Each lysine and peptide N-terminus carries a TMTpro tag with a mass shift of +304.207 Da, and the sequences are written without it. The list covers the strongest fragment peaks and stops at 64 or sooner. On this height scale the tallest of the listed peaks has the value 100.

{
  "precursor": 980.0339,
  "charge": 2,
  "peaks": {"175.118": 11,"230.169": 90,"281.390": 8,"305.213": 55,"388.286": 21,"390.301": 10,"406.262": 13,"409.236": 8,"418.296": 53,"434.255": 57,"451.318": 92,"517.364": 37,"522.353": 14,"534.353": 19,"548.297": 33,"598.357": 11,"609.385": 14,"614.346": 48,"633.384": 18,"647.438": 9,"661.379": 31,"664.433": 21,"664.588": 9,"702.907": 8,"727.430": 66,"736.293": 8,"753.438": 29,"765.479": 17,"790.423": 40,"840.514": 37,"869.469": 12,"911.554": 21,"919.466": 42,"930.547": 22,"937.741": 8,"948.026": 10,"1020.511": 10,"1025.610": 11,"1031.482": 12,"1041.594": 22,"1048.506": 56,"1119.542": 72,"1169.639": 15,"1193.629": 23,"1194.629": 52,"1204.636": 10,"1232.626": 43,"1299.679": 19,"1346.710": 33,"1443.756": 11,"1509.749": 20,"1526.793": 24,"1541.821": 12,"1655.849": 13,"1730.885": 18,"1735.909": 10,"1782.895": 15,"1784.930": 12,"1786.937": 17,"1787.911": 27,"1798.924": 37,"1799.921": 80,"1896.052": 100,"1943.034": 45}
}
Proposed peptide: ENLEEEAIIM(diox)K
Match confidence: fairly high, 90%
Modifications: dioxidation on M10
Monoisotopic mass: 1958.0527 Da
Error: +0.3 ppm
Explained intensity: 42%
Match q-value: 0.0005
Source protein: NADH dehydrogenase [ubiquinone] 1 alpha subcomplex subunit 13 (Ndufa13, Q9ERS2)
Observed mass: 1958.053 Da
Labelled peaks: 451.318 (y1), 1119.542 (b7), 727.430 (y3), 434.255 (b1), 1048.506 (b6), 305.213 (tag ion), 614.346 (y2), 1232.626 (b8), 919.466 (b5), 790.423 (b4), 840.514 (y4), 548.297 (b2), 661.379 (b3), 911.554 (y5), 633.384 (a3), 1169.639 (y7), 406.262 (a1), 1031.482 (b6-NH3), 1204.636 (a8), 1020.511 (a6)

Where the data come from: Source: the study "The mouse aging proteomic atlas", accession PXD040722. Source species: Mus musculus. Sample conditions: strain: C57BL/6J; genotype: wild type; mixed in run: ages 6, 15, 24 and 30 months. The peptides result from digestion with trypsin. Acquisition instrument: Orbitrap Fusion Lumos.